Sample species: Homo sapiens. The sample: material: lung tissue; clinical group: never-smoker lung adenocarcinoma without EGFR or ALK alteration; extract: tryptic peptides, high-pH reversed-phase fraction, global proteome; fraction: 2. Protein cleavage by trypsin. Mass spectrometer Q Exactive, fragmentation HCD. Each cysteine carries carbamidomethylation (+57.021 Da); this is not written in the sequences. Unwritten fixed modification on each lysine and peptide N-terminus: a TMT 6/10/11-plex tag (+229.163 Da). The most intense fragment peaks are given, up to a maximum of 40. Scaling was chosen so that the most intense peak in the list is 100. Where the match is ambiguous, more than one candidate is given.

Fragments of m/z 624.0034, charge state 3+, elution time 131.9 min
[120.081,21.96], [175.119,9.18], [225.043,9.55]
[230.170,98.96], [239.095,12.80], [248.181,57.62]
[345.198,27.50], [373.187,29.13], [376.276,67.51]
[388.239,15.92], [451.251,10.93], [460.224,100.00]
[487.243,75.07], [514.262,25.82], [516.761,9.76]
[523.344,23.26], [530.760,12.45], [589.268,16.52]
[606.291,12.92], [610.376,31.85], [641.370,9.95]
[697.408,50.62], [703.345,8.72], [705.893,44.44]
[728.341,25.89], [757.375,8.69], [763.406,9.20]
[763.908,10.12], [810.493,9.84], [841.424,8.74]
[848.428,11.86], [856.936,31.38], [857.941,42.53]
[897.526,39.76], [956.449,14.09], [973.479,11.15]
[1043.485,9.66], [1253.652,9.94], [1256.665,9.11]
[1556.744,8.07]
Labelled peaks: 120.081 imm(F), 230.170 tag ion, 345.198 b1, 373.187 b4++, 376.276 y1, 460.224 b2, 487.243 b6++, 514.262 int(DERI), 523.344 y2, 530.760 b7++, 589.268 b3, 610.376 y3, 641.370 y9++, 697.408 y4, 705.893 y10++, 728.341 b4-NH3, 763.406 y11++, 763.908 y11++ M+1, 810.493 y5, 841.424 b5-NH3, 897.526 y6, 956.449 b6-NH3, 973.479 b6, 1043.485 b7-NH3
Candidate: DDERIDSLSSFK
Est. probability: 0.99
Mods: only the fixed ones
Chemical formula: C75[13C]8H134N18[15N]2O28
Calculated monoisotopic mass: 1868.9886 Da
Matched intensity: 74%
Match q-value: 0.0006
Species: Homo sapiens
Neutral mass: 1868.988 Da
Residues whose order the peaks leave open: I5-D6